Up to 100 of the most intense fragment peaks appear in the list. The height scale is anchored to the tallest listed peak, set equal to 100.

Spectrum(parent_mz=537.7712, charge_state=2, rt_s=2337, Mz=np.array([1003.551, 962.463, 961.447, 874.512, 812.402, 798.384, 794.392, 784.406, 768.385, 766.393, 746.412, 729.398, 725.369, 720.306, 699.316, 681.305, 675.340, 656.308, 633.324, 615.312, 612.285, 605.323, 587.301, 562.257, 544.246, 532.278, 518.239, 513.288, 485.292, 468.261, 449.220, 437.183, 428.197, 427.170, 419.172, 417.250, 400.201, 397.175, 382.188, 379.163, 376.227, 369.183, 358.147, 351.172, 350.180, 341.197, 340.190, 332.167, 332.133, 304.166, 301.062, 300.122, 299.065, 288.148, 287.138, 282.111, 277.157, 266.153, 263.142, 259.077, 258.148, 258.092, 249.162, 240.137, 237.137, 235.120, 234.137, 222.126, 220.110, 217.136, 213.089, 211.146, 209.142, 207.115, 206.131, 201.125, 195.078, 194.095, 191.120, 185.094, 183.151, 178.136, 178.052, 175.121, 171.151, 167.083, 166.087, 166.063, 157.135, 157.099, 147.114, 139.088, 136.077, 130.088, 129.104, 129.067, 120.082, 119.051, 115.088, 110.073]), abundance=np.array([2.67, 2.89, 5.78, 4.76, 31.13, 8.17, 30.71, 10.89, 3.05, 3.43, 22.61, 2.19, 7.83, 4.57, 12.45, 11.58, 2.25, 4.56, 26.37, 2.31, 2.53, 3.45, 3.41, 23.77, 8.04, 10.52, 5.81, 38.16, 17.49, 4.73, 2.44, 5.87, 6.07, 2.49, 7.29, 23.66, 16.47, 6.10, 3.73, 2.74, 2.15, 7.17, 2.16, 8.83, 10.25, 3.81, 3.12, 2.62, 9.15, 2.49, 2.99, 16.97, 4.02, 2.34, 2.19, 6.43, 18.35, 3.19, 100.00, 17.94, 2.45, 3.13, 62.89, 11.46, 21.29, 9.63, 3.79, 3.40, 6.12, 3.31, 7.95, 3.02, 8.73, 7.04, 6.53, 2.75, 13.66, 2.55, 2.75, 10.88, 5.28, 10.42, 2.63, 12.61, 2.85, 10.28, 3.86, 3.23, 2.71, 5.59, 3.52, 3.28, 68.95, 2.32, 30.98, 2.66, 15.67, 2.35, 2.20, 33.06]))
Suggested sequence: LYVHPDSPF
Match confidence: 0.99
Alternative assignments: none in contention
Elemental formula: C52H71N11O14
Monoisotopic mass: 1073.5182 Da
Intensity explained: 62%
Bond coverage: 7 of 8
Protein: T-box transcription factor TBX20 (TBX20, Q9UMR3)
Protein positions: 183-191
Residues the ladder does not order: P5-D6
Annotated peaks: 110.073 = immonium H, 120.082 = immonium F, 136.077 = immonium Y, 157.099 = internal SP-CO, 166.087 = y1, 167.083 = internal SP-H2O, 185.094 = internal SP, 209.142 = internal VH-CO, 213.089 = internal PD, 235.120 = internal HP, 237.137 = internal VH, 249.162 = a2, 263.142 = y2, 277.157 = b2, 282.111 = internal PDS-H2O, 300.122 = internal PDS, 332.167 = y3-H2O, 376.227 = b3, 397.175 = internal PDSP, 400.201 = internal YVH, 437.183 = internal HPDS, 449.220 = internal VHPD, 485.292 = a4, 513.288 = b4, 544.246 = y5-H2O, 562.257 = y5, 681.305 = y6-H2O, 699.316 = y6, 725.369 = b6, 784.406 = a7, 794.392 = b7-H2O, 798.384 = y7, 812.402 = b7, 961.447 = y8

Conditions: The sample was sourced from Homo sapiens. Fragment ions were generated by HCD.